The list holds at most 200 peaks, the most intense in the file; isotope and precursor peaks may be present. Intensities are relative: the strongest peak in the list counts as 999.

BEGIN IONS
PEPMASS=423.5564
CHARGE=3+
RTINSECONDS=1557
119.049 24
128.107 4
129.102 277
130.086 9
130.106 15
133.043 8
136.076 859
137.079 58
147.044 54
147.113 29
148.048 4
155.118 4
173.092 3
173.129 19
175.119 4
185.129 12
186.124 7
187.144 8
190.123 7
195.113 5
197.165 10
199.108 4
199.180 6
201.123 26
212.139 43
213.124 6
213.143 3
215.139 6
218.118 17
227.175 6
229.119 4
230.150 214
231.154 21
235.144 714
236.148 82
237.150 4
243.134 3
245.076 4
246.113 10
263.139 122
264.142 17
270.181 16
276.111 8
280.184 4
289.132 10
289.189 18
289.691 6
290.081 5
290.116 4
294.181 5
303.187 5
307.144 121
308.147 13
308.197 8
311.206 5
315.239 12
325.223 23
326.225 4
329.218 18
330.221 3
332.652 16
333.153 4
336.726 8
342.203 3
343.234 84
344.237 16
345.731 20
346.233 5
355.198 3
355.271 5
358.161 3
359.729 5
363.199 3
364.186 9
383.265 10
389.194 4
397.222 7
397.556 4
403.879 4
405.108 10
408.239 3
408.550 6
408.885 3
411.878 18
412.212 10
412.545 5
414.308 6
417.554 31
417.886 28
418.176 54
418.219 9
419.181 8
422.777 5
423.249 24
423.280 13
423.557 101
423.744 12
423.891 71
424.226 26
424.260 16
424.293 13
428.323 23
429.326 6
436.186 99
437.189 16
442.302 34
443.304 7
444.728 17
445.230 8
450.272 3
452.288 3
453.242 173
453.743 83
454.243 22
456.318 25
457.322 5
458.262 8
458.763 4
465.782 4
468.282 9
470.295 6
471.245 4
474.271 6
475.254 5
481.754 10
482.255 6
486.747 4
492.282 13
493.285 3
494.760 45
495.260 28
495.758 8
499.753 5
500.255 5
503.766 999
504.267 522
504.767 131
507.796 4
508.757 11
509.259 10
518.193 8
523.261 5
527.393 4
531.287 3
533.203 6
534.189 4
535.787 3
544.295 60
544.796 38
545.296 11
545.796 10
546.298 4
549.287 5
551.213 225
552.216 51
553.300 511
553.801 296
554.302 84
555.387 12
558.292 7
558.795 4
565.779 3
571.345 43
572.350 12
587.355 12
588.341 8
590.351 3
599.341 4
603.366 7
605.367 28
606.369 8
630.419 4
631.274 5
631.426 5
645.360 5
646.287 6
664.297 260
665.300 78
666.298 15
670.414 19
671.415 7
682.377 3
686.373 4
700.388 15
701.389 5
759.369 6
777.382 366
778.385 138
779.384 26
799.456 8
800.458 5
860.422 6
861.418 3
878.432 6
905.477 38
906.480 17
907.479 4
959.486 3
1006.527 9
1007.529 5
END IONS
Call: YVTKILDEC(+57.02)K
Probability: 0.99
Elemental formula: C56H93N13O18S | Precursor error: -0.7 ppm | Share of listed intensity explained: 91% | Bonds covered: 9 of 9 | Neutral mass: 1267.647 Da
Fragment ions: 503.766 (y8 2+); 136.076 (immonium Y); 235.144 (a2); 504.267 (y8 2+ M+1); 553.300 (y9 2+); 777.382 (y6); 553.801 (y9 2+ M+1); 129.102 (y1-H2O); 664.297 (y5); 551.213 (y4); 230.150 (internal TK); 453.242 (y7 2+); 778.385 (y6 M+1); 504.767 (y8 2+ M+2); 263.139 (b2); 307.144 (y2); 423.557 (prec 3+); 436.186 (y3); 343.234 (internal TKI); 554.302 (y9 2+ M+2); 453.743 (y7 2+ M+1); 236.148 (a2 M+1); 665.300 (y5 M+1); 423.891 (prec 3+ M+1); 544.295 (y9-H2O 2+); 137.079 (immonium Y M+1); 418.176 (y3-H2O); 552.216 (y4 M+1); 494.760 (y8-H2O 2+); 212.139 (internal TK-H2O); 544.796 (y9-H2O 2+ M+1); 905.477 (y7); 442.302 (internal VTKI); 417.554 (prec-H2O 3+); 147.113 (y1); 605.367 (b5); 417.886 (prec-H2O 3+ M+1); 495.260 (y8-H2O 2+ M+1); 779.384 (y6 M+2); 201.123 (internal VT); 424.226 (prec 3+ M+2); 456.318 (internal TKIL); 325.223 (internal TKI-H2O); 454.243 (y7 2+ M+2); 231.154 (internal TK M+1); 173.129 (internal VT-CO); 329.218 (internal VTK); 264.142 (b2 M+1); 444.728 (y7-NH3 2+); 906.480 (y7 M+1); 332.652 (y5 2+); 344.237 (internal TKI M+1); 437.189 (y3 M+1); 666.298 (y5 M+2); 130.106 (y1-H2O M+1); 308.147 (y2 M+1); 492.282 (b4); 587.355 (b5-H2O); 545.296 (y9-H2O 2+ M+2); 289.132 (y2-H2O); 405.108 (internal DEC(+57.02)); 545.796 (y9-H2O 2+ M+3); 364.186 (b3); 130.086 (y1-NH3); 418.219 (prec-H2O 3+ M+2); 1006.527 (y8); 133.043 (immonium C(cam)); 276.111 (y4 2+); 419.181 (y3-H2O M+1); 445.230 (y7-NH3 2+ M+1); 606.369 (b5 M+1); 495.758 (y8-H2O 2+ M+2); 588.341 (b5-NH3); 518.193 (internal LDEC(+57.02)); 443.304 (internal VTKI M+1); 759.369 (y6-H2O); 533.203 (y4-H2O); 199.180 (internal IL-CO); 227.175 (internal IL); 474.271 (b4-H2O); 646.287 (y5-H2O); 470.295 (internal KILD); 294.181 (b5-H2O 2+); 311.206 (internal VTK-H2O); 355.271 (internal KIL); 290.081 (internal EC(+57.02)); 359.729 (b6 2+); 457.322 (internal TKIL M+1); 1007.529 (y8 M+1); 303.187 (b5 2+); 475.254 (b4-NH3); 389.194 (y6 2+); 907.479 (y7 M+2); 290.116 (y2-NH3); 333.153 (y5 2+ M+1); 471.245 (internal ILDE); 245.076 (internal DE); 326.225 (internal TKI-H2O M+1); 534.189 (y4-NH3); 229.119 (internal LD); 237.150 (a2 M+2); 493.285 (b4 M+1); 330.221 (internal VTK M+1); 408.239 (b7-H2O 2+); 213.143 (internal TK-H2O M+1); 342.203 (internal ILD); 358.161 (internal LDE)

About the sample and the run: Sample conditions: run type: standard. Fragmentation was carried out by HCD. Material: synthetic peptides.